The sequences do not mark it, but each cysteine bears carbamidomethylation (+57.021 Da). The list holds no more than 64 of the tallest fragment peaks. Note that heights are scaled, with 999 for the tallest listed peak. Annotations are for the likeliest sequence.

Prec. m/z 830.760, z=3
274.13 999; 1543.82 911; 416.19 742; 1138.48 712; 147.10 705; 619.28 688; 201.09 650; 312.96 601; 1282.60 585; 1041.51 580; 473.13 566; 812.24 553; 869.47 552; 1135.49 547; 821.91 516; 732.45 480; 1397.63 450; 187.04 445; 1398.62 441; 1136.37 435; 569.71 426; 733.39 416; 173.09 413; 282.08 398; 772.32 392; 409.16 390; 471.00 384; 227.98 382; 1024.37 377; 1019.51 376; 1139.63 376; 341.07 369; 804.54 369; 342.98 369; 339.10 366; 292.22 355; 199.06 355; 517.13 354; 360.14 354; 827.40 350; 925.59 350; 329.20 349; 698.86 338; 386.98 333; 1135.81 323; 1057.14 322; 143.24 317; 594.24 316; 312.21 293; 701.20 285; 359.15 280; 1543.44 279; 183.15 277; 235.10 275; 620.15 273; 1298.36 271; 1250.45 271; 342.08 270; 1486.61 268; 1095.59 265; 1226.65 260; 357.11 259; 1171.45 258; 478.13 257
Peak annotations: 147.10 -> y1 +K, 409.16 -> y3 +YV, 619.28 -> y5 +PI, 732.45 -> y6 +L, 1041.51 -> y9 +HGD, 1138.48 -> y10 +P, 1282.60 -> y12 +GS, 1486.61 -> y14 +GF, 1543.82 -> y15 +G, 772.32 -> y15^2+, 821.91 -> y16^2+ +V, 1024.37 -> y20^2+, 274.13 -> b3 +GSE, 620.15 -> y5 13C, 1139.63 -> y10 13C
Top hit: GSEGLGFSIVGGFGSPHGDLPIYVK (almost certain, 98%)
Bond coverage: 12 of 24 | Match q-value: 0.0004

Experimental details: Proteolysis: trypsin. Fragment ions were generated by HCD. Low-resolution MS/MS; allow 0.5 m/z on fragment masses.